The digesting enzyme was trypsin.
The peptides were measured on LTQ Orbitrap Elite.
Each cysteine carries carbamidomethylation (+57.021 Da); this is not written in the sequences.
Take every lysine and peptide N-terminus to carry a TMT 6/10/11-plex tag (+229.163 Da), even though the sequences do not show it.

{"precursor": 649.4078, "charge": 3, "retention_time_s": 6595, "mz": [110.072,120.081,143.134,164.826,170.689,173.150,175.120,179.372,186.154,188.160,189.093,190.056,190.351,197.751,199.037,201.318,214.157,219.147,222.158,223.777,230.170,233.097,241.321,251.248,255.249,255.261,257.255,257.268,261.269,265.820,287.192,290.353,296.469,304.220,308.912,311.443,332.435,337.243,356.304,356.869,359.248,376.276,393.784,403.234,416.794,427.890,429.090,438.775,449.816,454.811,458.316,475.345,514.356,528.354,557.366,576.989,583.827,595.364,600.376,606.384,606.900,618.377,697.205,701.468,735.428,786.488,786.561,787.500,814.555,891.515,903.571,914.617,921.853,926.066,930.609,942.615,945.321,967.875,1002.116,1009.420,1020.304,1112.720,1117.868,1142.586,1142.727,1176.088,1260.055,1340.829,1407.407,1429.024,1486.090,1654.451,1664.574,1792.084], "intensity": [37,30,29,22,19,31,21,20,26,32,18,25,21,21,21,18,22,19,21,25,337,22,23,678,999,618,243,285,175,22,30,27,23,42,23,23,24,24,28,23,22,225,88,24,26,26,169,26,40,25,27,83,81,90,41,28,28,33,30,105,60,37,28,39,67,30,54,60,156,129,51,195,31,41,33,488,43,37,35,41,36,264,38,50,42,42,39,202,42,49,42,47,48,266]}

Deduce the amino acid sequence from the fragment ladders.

The precursor ion (m/z 649.4078, charge 3+) has a neutral mass of 1945.202 Da.

y ladder, read from the C-terminal end, beginning with water plus a proton (19.018):
y1 376.276: +357.258 = K(+229.16)
y2 475.345: +99.069 = V
y3 606.384: +131.039 = M
y4 735.428: +129.044 = E
y? 891.515: +156.087 = perhaps R, or G + V (order unknown)
Last y -> MH+ (whole peptide): 1054.69 = an unread stretch

The b series is read from the N-terminus and starts from a proton (1.007):
b1 287.192: +286.185 = G with the terminal +229.16
b3 701.468: +414.276 = perhaps G + K(+229.16) (order unknown)
b4 814.555: +113.087 = L/I
b5 942.615: +128.060 = Q
b7 1112.720: +170.105 = perhaps A + V, or G + L/I (order unknown)
b9 1340.829: +228.109 = perhaps D + L/I, or E + V, or M + P (order unknown)
Step from the last b ion to MH+ less water: 587.37 = an unread stretch

Given the precursor mass, the b ion at 942.615 and the y ion at 891.515 break bonds that are 113.09 apart: L/I
Given the precursor mass, the b ion at 1112.720 and the y ion at 891.515 break bonds that are 57.02 apart: G
Given the precursor mass, the b ion at 1112.720 and the y ion at 735.428 break bonds that are 99.07 apart: V

Partial sequence: G{414.276}LQLGVEMVK. Mass does not tell L from I, so L stands for either.

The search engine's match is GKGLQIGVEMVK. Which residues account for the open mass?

K[TMT6plex]G accounts for the 414.276 gap (calc. 414.279).
Peptide mass: 1945.200 Da (calculated).

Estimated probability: 0.99
Annotation: 942.615: b5; 230.170: whole tag; 1112.720: b7; 376.276: y1; 1340.829: b9; 914.617: a5; 814.555: b4; 891.515: y6; 606.384: y3; 528.354: b6^2; 475.345: y2; 735.428: y4; 786.561: a4; 701.468: b3; 287.192: b1; 458.316: y2-17; 359.248: y1-17